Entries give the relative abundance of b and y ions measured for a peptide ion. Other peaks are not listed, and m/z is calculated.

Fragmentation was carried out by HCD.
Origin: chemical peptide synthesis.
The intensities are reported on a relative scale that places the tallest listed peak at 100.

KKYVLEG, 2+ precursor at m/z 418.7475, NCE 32
205.082 52 y2
257.197 71 b2
316.710 10 b5++
318.166 19 y3
381.231 10 b6++
420.261 24 b3
519.329 71 b4
632.413 100 b5
708.393 19 y6
761.456 10 b6

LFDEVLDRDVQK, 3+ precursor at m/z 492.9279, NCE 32
147.113 22 y1
261.160 12 b2
275.171 8 y2
323.188 2 y5++
374.240 12 y3
376.187 3 b3
380.701 2 y6++
437.243 7 y7++
486.777 16 y8++
489.267 2 y4
551.299 29 y9++
608.812 100 y10++
645.368 13 y5
682.346 78 y11++
760.395 16 y6
873.479 34 y7
972.547 14 y8
1101.590 5 y9
1103.537 1 b9
1216.617 3 y10

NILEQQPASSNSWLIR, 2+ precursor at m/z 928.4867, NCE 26
175.119 5 y1
228.134 18 b2
288.203 4 y2
341.218 16 b3
401.287 5 y3
470.261 13 b4
565.801 2 y10++
587.366 3 y4
598.320 9 b5
674.398 3 y5
693.860 2 y12++
726.378 21 b6
788.441 3 y6
814.923 6 y14++
875.473 7 y7
894.468 1 b8
962.505 8 y8
1033.542 4 y9
1130.595 100 y10
1258.654 18 y11
1386.712 10 y12
1515.755 7 y13
1628.839 1 y14

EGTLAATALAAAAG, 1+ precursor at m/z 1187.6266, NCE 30
288.119 21 b3
472.240 41 b5
543.277 26 b6
644.325 89 b7
715.362 38 b8
828.446 100 b9
899.483 77 b10

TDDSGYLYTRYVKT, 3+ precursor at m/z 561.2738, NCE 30
120.066 15 y1
217.082 100 b2
248.160 49 y2
332.109 29 b3
347.229 5 y3
384.224 2 y6++
419.141 4 b4
465.756 9 y7++
476.162 3 b5
510.292 3 y4
522.298 18 y8++
586.765 1 b10++
603.830 12 y9++
632.340 34 y10++
639.226 2 b6
666.393 8 y5
675.856 40 y11++
733.370 81 y12++
767.441 22 y6
781.878 12 b13++
790.883 43 y13++
930.504 36 y7
1043.588 23 y8
1206.652 3 y9
1263.673 3 y10
1335.585 2 b11
1434.654 1 b12

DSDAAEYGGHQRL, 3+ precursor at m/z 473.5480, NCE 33
132.102 77 y1
203.066 54 b2
277.164 11 y4++
288.203 16 y2
305.675 9 y5++
318.093 34 b3
334.185 31 y6++
389.130 9 b4
415.717 97 y7++
416.262 22 y3
480.238 42 y8++
515.757 83 y9++
551.275 55 y10++
553.320 26 y4
608.789 31 y11++
610.342 26 y5
667.363 100 y6
830.427 71 y7
959.469 18 y8
1030.506 5 y9

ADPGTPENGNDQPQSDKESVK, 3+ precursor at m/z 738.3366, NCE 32
147.113 11 y1
187.071 9 b2
246.181 3 y2
333.213 11 y3
341.146 12 b4
396.709 2 y7++
442.193 22 b5
462.256 6 y4
509.264 35 y9++
573.293 3 y10++
590.351 10 y5
687.828 2 y12++
705.378 5 y6
716.339 7 y13++
773.361 16 y14++
792.410 20 y7
837.882 5 y15++
839.353 2 b9
886.408 100 y16++
920.468 7 y8
936.932 6 y17++
965.443 11 y18++
1013.969 10 y19++
1017.521 51 y9
1145.580 7 y10
1260.607 2 y11
1374.650 1 y12
1431.671 2 y13
1545.714 1 y14

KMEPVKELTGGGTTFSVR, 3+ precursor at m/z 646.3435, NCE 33
175.119 77 y1
260.143 10 b2
274.187 5 y2
361.219 10 y3
389.185 30 b3
412.717 5 y8++
421.726 8 b7++
478.268 8 b8++
486.238 2 b4
491.751 2 y10++
508.288 20 y4
548.293 5 y11++
557.302 8 b10++
585.307 25 b5
609.336 25 y5
676.862 20 y13++
710.383 17 y6
726.396 5 y14++
767.405 22 y7
774.923 22 y15++
824.426 40 y8
839.444 8 y16++
842.444 8 b7
881.448 100 y9
904.964 10 y17++
982.495 65 y10
1095.579 22 y11
1224.622 15 y12
1352.717 5 y13

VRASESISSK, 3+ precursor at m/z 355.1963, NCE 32
147.113 66 y1
234.145 46 y2
256.177 18 b2
321.177 100 y3
414.246 26 b4
521.293 13 y5
543.289 52 b5
630.321 36 b6

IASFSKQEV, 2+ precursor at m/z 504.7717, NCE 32
118.086 21 y1
185.128 100 b2
272.160 16 b3
369.195 3 y6++
375.187 13 y3
446.232 2 b8++
503.282 34 y4
590.314 60 y5
737.383 22 y6
762.414 10 b7
824.415 77 y7
891.457 8 b8
895.452 47 y8

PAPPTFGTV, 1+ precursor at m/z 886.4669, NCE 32
169.097 4 b2
266.150 1 b3
464.250 1 b5
611.319 2 b6
621.324 8 y6
668.340 1 b7
718.377 100 y7
769.388 1 b8
789.414 2 y8

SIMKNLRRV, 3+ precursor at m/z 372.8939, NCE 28
201.123 3 b2
329.211 1 y5++
393.259 11 y6++
458.779 100 y7++
515.321 7 y8++